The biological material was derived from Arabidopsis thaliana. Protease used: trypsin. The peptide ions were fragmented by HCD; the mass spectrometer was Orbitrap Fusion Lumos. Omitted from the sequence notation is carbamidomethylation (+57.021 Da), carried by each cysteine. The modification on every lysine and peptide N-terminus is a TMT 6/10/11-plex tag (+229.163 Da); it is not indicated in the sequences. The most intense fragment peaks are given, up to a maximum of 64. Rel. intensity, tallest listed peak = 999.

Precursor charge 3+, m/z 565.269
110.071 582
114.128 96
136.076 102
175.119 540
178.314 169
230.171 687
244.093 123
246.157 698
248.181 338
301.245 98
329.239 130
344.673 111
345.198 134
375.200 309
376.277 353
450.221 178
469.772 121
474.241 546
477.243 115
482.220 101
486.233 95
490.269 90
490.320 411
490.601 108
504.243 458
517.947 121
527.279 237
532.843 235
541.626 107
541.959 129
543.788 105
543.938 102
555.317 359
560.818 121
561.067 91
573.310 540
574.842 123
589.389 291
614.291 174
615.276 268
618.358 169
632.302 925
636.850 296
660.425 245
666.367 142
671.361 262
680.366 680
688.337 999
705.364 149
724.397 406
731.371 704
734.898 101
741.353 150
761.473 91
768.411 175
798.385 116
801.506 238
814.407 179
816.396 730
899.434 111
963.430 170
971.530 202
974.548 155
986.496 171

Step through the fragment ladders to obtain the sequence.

The neutral mass calculated from the precursor m/z 565.269 and charge 3+ is 1692.785 Da.

y ladder as read from the C-terminus, with water plus a proton (19.018) as the base:
y1 175.119: +156.101 = R
y3 375.200: +200.081 = a mass that would fit A + E
y4 504.243: +129.043 = E
y5 632.302: +128.059 = Q
y6 731.371: +99.069 = V
From the last y ion up to MH+: 962.42 = residues left unassigned

b ions, from the N-terminus, starting at a proton (1.007):
b1 345.198: +344.191 = D with the terminal +229.16
b2 474.241: +129.043 = E
b3 573.310: +99.069 = V
b4 688.337: +115.027 = D
b5 816.396: +128.059 = Q
b6 963.430: +147.034 = M(+15.99)

Result: DEVDQM[Oxidation]VQE[200.081]R, incomplete where a mass is shown.

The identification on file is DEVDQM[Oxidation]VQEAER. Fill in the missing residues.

The gap of 200.081 is AE, calculated 200.080.
The peptide's calculated mass is 1692.783 Da.

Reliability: firm, 99%
What each peak is: 175.12 [y1+], 230.17 [whole tag], 345.20 [b1+], 375.20 [y3+], 474.24 [b2+], 486.23 [y4-H2O+], 504.24 [y4+], 543.94 [parent-CH4SO+++], 573.31 [b3+], 614.29 [y5-H2O+], 615.28 [y5-NH3+], 632.30 [y5+], 688.34 [b4+], 731.37 [y6+], 798.39 [b5-H2O+], 814.41 [y7-CH4SO+], 816.40 [b5+], 899.43 [b6-CH4SO+], 963.43 [b6+]